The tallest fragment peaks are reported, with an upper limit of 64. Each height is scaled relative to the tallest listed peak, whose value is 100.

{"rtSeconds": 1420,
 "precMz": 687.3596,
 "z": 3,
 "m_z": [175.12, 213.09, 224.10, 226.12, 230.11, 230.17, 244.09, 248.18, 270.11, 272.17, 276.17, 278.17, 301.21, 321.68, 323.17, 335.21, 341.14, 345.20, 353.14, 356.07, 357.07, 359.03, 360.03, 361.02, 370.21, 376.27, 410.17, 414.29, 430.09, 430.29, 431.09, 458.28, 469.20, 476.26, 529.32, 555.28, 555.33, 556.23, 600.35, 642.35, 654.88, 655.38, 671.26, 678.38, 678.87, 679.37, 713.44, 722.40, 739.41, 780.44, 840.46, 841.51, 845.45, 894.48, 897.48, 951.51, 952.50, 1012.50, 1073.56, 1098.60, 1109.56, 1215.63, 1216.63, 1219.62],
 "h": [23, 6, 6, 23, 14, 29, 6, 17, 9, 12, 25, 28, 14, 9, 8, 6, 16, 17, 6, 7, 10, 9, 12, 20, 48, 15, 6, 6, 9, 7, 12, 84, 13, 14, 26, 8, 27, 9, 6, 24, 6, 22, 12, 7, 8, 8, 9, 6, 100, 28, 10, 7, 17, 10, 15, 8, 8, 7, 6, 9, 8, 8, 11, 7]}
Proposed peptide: (+229.16)-DLPPQNGPN(+0.98)GTPPTTAPR (0.99)
Formula: C86[13C]4H143N24[15N]O30 | Theoretical neutral mass: 2059.0537 Da | Error: +1.6 ppm | Explained intensity: 53% | Cleavages seen: 13 of 17 | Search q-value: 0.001 | Source protein: ATP-dependent zinc metalloprotease FtsH (ftsH, A0ABX6NET4) | Neutral mass: 2059.057 Da | Residues whose order the peaks leave open: P4-Q5, P13-A16
Peak assignments:
  175.12 y1
  272.17 y2
  642.35 y6
  321.68 y6^2
  739.41 y7
  370.21 y7^2
  840.46 y8
  897.48 y9
  1012.50 y10
  1109.56 y11
  555.28 y11^2
  345.20 b1
  458.28 b2
  555.33 b3
  780.44 b5
  894.48 b6
  951.51 b7
  430.29 a2
  213.09 internal PN(+0.98)
  226.12 internal PQ
  270.11 internal GPN(+0.98)
  323.17 internal PPQ
  230.17 intact tag

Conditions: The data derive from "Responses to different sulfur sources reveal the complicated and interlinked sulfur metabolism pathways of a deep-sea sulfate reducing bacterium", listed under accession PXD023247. Sampled organism(s): Oceanidesulfovibrio marinus. The sample: run type: fraction series; strain: CS1; material: cells. The digesting enzyme was trypsin. Spectra from Q Exactive Plus, fragmentation method HCD.